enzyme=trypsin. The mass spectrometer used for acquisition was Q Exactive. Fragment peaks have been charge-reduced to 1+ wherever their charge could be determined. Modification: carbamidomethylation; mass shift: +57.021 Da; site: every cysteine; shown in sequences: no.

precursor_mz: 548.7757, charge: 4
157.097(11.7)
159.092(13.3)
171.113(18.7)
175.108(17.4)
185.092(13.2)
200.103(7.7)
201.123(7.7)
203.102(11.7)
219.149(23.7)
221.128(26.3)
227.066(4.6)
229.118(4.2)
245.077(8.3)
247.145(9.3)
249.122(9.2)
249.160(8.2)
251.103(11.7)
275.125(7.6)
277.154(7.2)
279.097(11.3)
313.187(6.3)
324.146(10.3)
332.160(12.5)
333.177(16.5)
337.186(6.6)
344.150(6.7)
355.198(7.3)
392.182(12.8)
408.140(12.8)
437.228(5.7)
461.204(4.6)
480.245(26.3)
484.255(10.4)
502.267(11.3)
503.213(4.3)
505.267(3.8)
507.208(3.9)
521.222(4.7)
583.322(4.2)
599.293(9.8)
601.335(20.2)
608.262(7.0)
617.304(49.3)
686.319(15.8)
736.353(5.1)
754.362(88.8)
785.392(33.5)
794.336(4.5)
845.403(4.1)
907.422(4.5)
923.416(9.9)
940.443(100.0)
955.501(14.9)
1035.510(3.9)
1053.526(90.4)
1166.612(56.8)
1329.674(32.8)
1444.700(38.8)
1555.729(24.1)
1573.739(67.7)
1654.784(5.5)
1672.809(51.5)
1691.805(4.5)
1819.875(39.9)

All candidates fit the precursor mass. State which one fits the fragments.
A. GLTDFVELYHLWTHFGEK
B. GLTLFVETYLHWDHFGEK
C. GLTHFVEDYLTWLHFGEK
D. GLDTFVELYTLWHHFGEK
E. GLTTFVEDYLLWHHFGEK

Answer: E
Matches among the b and y ions: 4 for A, 4 for B, 4 for C, 7 for D and 13 for E.

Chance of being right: 0.99
Interpreted peaks: y7 = 940.443, y8 = 1053.526, y6 = 754.362, y12 = 1573.739, y9 = 1166.612, y13 = 1672.809, y5 = 617.304, y14 = 1819.875, y11 = 1444.700, y10 = 1329.674, y4 = 480.245, internal TF-CO = 221.128, y12-H2O = 1555.729, internal FV-CO = 219.149, b6-H2O = 601.335, b2 = 171.113, internal TT-CO = 175.108, y3 = 333.177, immonium W = 159.092, internal TT-H2O = 185.092, internal DYL = 392.182, internal EDY = 408.140, internal TT = 203.102, internal DY-CO = 251.103, internal DY = 279.097, b5-H2O = 502.267, internal WH = 324.146, y7-NH3 = 923.416, y5-H2O = 599.293, internal FV = 247.145, internal TF = 249.122, internal ED = 245.077, internal YL-CO = 249.160, internal VE-CO = 201.123, internal HH = 275.125, b4-H2O = 355.198, internal YL = 277.154, internal LWH = 437.228, y6-H2O = 736.353, internal EDYL = 521.222, internal ED-H2O = 227.066, internal WHH = 461.204, internal VE = 229.118, b8-H2O = 845.403, y8-H2O = 1035.510, internal VEDY = 507.208, internal DYLL = 505.267